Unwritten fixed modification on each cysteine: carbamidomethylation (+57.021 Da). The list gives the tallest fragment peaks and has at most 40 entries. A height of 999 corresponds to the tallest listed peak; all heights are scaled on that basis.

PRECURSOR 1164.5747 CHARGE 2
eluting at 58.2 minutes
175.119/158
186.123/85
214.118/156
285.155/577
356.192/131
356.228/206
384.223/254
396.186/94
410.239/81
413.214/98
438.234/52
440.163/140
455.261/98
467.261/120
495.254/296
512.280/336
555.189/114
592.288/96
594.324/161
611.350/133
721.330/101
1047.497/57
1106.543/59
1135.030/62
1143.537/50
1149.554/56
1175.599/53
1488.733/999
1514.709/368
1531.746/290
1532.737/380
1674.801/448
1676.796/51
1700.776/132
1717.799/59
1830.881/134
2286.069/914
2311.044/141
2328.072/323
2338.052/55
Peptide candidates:
1. AVNVAGVGEPGEVTDVIEMK[Carbamyl]DR, probability 0.40
Observed mass: 2327.135 Da
Annotation: y1 at 175.119; y4 at 592.288; y5 at 721.330; y9 at 1149.554; y13 at 1531.746; y15 at 1717.799; b3 at 285.155; b4 at 384.223; b5 at 455.261; b6 at 512.280; b7 at 611.350; y13-17 at 1514.709; y15-17 at 1700.776; b5-17 at 438.234; b6-17 at 495.254; b7-17 at 594.324; a4 at 356.228; int. GVG at 214.118; y13 isotope at 1532.737

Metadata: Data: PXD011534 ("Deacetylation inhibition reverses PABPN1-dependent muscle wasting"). The material is from Mus musculus. Muscle protein reduced (DTT), alkylated (IAA), trypsin-digested; acetyl-lysine peptides enriched with PTMScan immunoaffinity beads, C18 cleanup; one-hour gradient on Q Exactive HF, technical duplicates. The sample: genotype: PABPN1 knockdown (shRNA); extract: acetyl-lysine peptide enrichment. Proteins were digested with trypsin.